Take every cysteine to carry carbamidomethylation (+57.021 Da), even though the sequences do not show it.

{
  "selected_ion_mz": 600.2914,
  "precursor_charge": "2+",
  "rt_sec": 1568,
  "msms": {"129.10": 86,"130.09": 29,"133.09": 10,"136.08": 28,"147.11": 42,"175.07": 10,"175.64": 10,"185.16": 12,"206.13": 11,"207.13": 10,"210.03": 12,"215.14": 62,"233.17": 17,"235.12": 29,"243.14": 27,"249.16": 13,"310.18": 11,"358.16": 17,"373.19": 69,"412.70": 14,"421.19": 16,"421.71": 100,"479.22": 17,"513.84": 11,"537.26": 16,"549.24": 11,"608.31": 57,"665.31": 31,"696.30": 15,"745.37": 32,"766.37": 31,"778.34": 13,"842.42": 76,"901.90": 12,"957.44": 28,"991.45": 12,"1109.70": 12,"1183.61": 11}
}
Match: LEDPHADAGFK 99%
Formula: C53H78N14O18
Calculated mass: 1198.5619 Da
Share of listed intensity explained: 71%
Bond coverage: 7 of 10
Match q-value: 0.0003
Observed mass: 1198.568 Da
Order taken from the database: L1-E2, A8-F10
What each peak is: {"147.11": "y1 +K", "537.26": "y5", "608.31": "y6 +A", "745.37": "y7 +H", "373.19": "y7²⁺", "842.42": "y8 +P", "421.71": "y8²⁺", "957.44": "y9 +D", "479.22": "y9²⁺", "243.14": "b2 +LE", "358.16": "b3 +D", "778.34": "b7", "129.10": "y1-H2O", "130.09": "y1-NH3", "412.70": "y8-H2O²⁺", "215.14": "a2", "207.13": "internal-PH-CO", "235.12": "internal-PH"}

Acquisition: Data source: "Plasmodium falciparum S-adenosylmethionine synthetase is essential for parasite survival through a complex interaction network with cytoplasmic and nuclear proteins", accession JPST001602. Recorded for this sample: organism: Plasmodium falciparum; strain: NF54; extract: streptavidin pull-down of biotinylated proteins; method: nanoLC-MS/MS Orbitrap Exploris 480 DDA positive mode. The digesting enzyme was trypsin. Spectra were acquired by HCD fragmentation.